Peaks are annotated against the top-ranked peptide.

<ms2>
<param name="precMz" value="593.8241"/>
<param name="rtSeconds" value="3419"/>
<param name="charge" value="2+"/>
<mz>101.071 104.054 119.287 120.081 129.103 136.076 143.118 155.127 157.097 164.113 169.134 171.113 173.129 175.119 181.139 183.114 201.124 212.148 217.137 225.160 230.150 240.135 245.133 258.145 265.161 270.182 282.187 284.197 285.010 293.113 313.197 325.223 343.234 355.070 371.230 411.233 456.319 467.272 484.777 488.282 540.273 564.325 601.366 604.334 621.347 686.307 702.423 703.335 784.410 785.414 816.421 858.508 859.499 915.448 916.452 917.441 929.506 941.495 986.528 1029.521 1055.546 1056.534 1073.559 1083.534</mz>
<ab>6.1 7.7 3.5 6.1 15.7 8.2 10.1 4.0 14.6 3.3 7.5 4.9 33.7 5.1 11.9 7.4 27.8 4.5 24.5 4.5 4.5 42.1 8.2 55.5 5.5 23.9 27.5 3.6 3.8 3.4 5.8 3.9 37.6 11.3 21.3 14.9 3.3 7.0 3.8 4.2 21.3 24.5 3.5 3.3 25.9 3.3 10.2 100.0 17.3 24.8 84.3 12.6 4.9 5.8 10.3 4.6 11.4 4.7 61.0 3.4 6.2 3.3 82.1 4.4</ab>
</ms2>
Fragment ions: y5 = 703.335; y6 = 816.421; y9 = 1073.559; y8 = 986.528; b3 = 258.145; b3-18 = 240.135; a4 = 343.234; a2 = 173.129; b2 = 201.124; y2 = 282.187; b4 = 371.230; y4 = 540.273; y3 = 411.233; y1 = 181.139; y7 = 929.506; int GL-28 = 143.118; immonium Y = 136.076; b2-18 = 183.114; y9-18 = 1055.546; y2-17 = 265.161; int GL = 171.113; a3 = 230.150; int GLI = 284.197; int YE = 293.113; y9-17 = 1056.534; y5-17 = 686.307; y1-17 = 164.113
Assignment: ISGLIYEETR(+6) - 99%
Chemical formula: C46[13C]6H85N13O18
Error: -0.0 ppm
Share of listed intensity explained: 67%
Bond coverage: 9 of 9
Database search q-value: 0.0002
From protein: Histone H4 (H4C1, P62805)
Location: 47-56
Protein's organism: Homo sapiens

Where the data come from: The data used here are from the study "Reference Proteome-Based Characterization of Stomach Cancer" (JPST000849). The sample derives from Homo sapiens. Sample conditions: strain: SNU-1; material: cells; health: stomach cancer; fraction: fraction 7. The proteins had been digested by trypsin. Instrument: Q Exactive; fragmentation: HCD.